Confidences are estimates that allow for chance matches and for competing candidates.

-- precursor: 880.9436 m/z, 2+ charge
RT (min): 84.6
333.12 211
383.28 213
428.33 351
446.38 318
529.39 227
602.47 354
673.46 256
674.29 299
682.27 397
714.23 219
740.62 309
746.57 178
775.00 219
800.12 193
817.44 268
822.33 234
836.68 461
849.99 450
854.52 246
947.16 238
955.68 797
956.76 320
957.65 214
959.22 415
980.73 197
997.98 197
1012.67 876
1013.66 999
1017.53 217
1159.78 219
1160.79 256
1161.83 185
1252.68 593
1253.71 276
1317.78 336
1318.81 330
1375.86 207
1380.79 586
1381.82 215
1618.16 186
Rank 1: ISNATDFGPLSETPGVR, probable, 90%
Modified residues: none
Calculated mass: 1759.8741 Da
Precursor error: -0.8 ppm
Intensity explained: 25%
Backbone bonds with an ion: 6 of 16
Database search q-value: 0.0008
Protein: Probable cobyric acid synthase (cobQ, A0A8T5D1V9)
Protein positions: 277-293
Order taken from the database: I1-A4, T5-D6, P9-E12, P14-R17
Peak identities: y10 = 1012.67; y9 = 955.68; b6 = 602.47; y4 = 428.33; y9 iso1 = 956.76; y5 = 529.39; y11 = 1159.78; y13 = 1375.86

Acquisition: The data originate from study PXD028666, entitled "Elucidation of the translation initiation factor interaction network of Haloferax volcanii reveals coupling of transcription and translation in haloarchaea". This sample is of Haloferax volcanii origin. Sample details: material: cytoplasmic extract, nickel affinity eluate; extract: His6-tag co-affinity isolation, tryptic digest. Proteins were cut into peptides with trypsin. Precursors were fragmented using CID; instrument: LTQ Orbitrap Velos. The fragment scans are low resolution (about ±0.5 m/z).